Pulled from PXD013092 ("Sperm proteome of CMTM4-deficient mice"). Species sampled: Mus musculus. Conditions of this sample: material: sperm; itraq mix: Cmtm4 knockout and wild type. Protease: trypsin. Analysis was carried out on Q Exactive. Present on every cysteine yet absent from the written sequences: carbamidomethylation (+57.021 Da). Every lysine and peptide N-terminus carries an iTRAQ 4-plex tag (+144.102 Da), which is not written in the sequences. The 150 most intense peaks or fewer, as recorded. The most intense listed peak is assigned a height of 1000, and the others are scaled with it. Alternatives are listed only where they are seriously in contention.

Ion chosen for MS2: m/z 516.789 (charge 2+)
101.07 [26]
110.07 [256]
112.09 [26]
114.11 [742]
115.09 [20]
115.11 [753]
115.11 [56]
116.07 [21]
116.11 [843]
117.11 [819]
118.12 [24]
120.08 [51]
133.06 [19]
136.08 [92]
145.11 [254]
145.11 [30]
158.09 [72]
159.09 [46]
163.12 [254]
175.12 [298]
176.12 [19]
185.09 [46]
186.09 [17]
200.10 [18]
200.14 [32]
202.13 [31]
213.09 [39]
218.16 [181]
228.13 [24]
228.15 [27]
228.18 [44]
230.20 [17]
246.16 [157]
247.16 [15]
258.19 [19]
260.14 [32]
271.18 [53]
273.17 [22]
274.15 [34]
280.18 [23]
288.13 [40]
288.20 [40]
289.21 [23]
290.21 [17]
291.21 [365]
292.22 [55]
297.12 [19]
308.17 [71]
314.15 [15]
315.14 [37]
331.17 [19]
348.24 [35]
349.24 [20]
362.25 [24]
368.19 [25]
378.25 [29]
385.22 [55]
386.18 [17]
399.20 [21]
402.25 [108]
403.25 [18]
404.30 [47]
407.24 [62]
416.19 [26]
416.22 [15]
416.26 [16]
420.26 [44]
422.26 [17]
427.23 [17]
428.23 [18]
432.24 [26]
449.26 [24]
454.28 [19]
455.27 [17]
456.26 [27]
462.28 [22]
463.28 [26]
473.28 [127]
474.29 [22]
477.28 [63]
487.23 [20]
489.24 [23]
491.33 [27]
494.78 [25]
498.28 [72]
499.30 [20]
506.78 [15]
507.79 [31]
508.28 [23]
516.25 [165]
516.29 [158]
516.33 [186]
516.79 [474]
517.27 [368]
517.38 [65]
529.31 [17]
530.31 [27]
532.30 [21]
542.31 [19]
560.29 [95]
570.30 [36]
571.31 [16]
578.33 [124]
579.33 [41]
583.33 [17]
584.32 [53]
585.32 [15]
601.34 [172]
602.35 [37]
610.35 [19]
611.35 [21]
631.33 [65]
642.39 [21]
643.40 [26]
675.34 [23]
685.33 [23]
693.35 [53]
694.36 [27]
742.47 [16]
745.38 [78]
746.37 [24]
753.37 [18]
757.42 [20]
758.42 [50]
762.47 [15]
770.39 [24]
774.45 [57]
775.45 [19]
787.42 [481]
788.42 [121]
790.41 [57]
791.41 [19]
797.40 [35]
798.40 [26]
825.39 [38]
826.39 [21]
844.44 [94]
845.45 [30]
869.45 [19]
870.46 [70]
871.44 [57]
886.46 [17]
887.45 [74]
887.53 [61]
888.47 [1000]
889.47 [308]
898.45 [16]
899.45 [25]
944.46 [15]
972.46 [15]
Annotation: 175.12 y1, 288.20 y2, 402.25 y3, 473.28 y4, 601.34 y5, 787.42 y6, 246.16 b1, 432.24 b2, 560.29 b3, 631.33 b4, 745.38 b5, 158.09 y1-NH3, 271.18 y2-NH3, 385.22 y3-NH3, 455.27 y4-H2O, 456.26 y4-NH3, 584.32 y5-NH3, 770.39 y6-NH3, 218.16 a1, 532.30 a3, 507.79 p-H2O++, 508.28 p-NH3++, 516.79 p++, 314.15 int. QAN, 386.18 int. WQA, 427.23 int. QANL, 101.07 imm(Q), 112.09 imm(R-NH3), 159.09 imm(W), 145.11 whole tag, 114.11 reporter ion, 115.11 reporter ion, 115.11 reporter ion, 116.11 reporter ion, 117.11 reporter ion, 118.12 reporter ion isotope, 176.12 y1 isotope, 247.16 b1 isotope, 403.25 y3 isotope, 474.29 y4 isotope, 585.32 y5-NH3 isotope, 602.35 y5 isotope, 788.42 y6 isotope
Best candidate: TWQANLR (99%)
PTMs: only the fixed ones; Calculated monoisotopic mass: 1031.5634 Da; Matched intensity: 51%; Cleavages seen: 6 of 6; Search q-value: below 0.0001; From protein: Eukaryotic translation initiation factor 4E (Eif4e, P63073); Species: Mus musculus